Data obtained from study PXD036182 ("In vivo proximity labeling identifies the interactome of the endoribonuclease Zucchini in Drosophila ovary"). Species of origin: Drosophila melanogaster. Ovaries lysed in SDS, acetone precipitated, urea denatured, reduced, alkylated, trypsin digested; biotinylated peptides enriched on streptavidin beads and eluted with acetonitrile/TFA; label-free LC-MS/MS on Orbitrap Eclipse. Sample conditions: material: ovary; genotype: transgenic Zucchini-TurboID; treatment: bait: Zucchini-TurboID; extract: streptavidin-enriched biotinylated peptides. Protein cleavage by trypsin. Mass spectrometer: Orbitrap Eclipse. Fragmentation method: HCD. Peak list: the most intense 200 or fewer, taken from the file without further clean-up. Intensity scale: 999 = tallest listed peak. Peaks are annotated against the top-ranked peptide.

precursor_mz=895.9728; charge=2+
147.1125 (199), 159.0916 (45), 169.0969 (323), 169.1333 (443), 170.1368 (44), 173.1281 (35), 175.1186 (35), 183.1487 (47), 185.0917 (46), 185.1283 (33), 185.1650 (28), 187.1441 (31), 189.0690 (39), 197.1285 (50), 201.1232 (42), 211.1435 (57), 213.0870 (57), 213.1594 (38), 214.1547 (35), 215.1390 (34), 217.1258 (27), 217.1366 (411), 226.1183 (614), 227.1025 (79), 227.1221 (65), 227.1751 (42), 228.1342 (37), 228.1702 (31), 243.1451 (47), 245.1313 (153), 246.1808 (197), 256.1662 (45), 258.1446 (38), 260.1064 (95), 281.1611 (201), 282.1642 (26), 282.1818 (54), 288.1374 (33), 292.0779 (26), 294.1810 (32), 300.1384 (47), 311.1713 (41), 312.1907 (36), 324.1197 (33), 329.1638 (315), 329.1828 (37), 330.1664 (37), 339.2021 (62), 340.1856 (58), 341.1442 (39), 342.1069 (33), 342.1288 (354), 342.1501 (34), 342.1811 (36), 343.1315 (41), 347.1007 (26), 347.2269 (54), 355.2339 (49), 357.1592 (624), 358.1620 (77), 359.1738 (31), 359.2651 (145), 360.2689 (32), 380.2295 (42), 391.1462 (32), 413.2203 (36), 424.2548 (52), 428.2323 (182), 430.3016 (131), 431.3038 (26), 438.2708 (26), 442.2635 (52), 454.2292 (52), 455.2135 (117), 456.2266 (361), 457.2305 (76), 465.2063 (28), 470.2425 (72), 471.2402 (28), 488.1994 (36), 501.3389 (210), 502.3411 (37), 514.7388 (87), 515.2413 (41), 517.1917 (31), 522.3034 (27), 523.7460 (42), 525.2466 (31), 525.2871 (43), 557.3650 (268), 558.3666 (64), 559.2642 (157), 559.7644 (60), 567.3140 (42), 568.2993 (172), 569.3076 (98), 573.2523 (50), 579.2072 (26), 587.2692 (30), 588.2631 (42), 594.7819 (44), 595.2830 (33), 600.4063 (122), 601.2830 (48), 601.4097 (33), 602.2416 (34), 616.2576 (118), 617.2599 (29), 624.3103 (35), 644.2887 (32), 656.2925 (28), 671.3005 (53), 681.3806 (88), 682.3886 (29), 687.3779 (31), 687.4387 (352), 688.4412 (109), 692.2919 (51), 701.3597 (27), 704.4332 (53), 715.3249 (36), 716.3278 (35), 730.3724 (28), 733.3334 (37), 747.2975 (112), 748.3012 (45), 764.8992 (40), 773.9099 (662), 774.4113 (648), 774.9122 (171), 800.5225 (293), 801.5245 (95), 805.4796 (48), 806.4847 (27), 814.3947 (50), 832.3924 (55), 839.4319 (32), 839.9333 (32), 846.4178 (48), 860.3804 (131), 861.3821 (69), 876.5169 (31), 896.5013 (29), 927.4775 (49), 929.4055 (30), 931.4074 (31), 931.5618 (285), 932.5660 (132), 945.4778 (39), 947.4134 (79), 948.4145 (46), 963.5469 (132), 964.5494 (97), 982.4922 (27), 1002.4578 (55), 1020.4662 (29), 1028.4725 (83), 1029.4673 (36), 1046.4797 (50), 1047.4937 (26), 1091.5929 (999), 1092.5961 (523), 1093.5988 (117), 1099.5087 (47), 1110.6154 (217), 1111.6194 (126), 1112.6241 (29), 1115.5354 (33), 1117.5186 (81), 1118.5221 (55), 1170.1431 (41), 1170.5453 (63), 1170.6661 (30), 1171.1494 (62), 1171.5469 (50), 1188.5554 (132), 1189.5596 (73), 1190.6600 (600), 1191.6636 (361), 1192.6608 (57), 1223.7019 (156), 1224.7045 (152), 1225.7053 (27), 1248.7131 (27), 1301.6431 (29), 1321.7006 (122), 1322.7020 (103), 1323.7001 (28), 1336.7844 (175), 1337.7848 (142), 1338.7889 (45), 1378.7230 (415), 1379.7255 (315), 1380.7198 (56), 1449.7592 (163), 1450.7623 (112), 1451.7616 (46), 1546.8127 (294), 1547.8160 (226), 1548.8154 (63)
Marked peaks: 147.1125: y1 | 246.1808: y2 | 359.2651: y3 | 430.3016: y4 | 501.3389: y5 | 600.4063: y6 | 687.4387: y7 | 800.5225: y8 | 931.5618: y9 | 1091.5929: y10 | 1190.6600: y11 | 1321.7006: y12 | 1378.7230: y13 | 1449.7592: y14 | 1546.8127: y15 | 773.9099: y15 2+ | 839.4319: y16 2+ | 245.1313: b2 | 342.1811: b3 | 413.2203: b4 | 470.2425: b5 | 601.2830: b6 | 860.3804: b8 | 228.1702: y2-H2O | 764.8992: y15-H2O 2+ | 217.1366: a2 | 169.0969: internal-PA | 173.1281: internal-LS-CO | 185.1283: internal-AL | 185.1650: internal-LV-CO | 189.0690: internal-GM | 201.1232: internal-LS | 213.1594: internal-LV | 226.1183: internal-PAG | 256.1662: internal-AAL | 258.1446: internal-SVA | 260.1064: internal-VC(+57.02) | 288.1374: internal-GMV | 292.0779: internal-C(+57.02)M | 300.1384: internal-MPA | 329.1828: internal-SVAA | 355.2339: internal-VAAL | 357.1592: internal-MPAG | 359.1738: internal-AGMV | 391.1462: internal-MVC(+57.02) | 456.2266: internal-PAGMV | 616.2576: internal-PAGMVC(+57.02) | 227.1221: internal-PAG M+1 | 358.1620: internal-MPAG M+1 | 360.2689: y3 M+1 | 431.3038: y4 M+1 | 457.2305: internal-PAGMV M+1 | 502.3411: y5 M+1 | 601.4097: y6 M+1 | 617.2599: internal-PAGMVC(+57.02) M+1 | 688.4412: y7 M+1 | 774.4113: y15 2+ M+1 | 774.9122: y15 2+ M+2 | 801.5245: y8 M+1 | 839.9333: y16 2+ M+1 | 861.3821: b8 M+1 | 932.5660: y9 M+1 | 1092.5961: y10 M+1 | 1093.5988: y10 M+2 | 1191.6636: y11 M+1 | 1192.6608: y11 M+2 | 1322.7020: y12 M+1 | 1323.7001: y12 M+2 | 1379.7255: y13 M+1 | 1380.7198: y13 M+2 | 1450.7623: y14 M+1 | 1451.7616: y14 M+2 | 1547.8160: y15 M+1 | 1548.8154: y15 M+2
Candidate: LMPAGMVC(+57.02)MLSVAALVK
Certainty: very high
Formula: C78H139N19O20S4 | Mass error: -0.9 ppm | Matched intensity: 60% | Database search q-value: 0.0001 | Source protein: Transmembrane protein 14 homolog (CG5532, Q9W1K0) | Location: 79-95 | Species: Drosophila melanogaster | Observed mass: 1789.931 Da